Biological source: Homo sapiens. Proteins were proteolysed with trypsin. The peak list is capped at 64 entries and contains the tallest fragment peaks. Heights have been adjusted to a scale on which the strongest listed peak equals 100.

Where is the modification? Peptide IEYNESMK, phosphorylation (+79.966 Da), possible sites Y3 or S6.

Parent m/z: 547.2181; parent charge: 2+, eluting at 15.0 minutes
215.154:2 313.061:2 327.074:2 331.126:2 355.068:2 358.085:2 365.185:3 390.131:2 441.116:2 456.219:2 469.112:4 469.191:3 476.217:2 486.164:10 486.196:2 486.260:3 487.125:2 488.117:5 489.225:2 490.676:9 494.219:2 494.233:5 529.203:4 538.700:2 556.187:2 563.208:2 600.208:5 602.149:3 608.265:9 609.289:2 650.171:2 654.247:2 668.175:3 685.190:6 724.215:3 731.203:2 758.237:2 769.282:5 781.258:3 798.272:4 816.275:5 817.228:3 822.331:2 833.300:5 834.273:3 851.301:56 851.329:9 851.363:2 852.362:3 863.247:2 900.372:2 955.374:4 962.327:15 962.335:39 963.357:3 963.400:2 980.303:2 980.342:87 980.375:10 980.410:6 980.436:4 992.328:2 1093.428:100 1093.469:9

The evidence from b_3 at 486.164, y_4 at 494.233 and y_5 at 608.265 fits Y3 and not S6. The modification is located at Y3, i.e. IEY(+79.97)NESMK.

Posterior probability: 0.99
Peaks accounted for: [(331.126, "internal NES"), (365.185, "y_3"), (469.112, "internal EY(+79.97)N-H2O"), (476.217, "y_4-H2O"), (486.164, "b_3"), (487.125, "internal EY(+79.97)N"), (490.676, "y_7^2+"), (494.233, "y_4"), (538.700, "p-NH3^2+"), (600.208, "b_4"), (608.265, "y_5"), (798.272, "b_6-H2O"), (816.275, "b_6"), (833.300, "y_6-H2O"), (834.273, "y_6-NH3"), (851.301, "y_6"), (962.335, "y_7-H2O"), (980.342, "y_7"), (1093.428, "p")]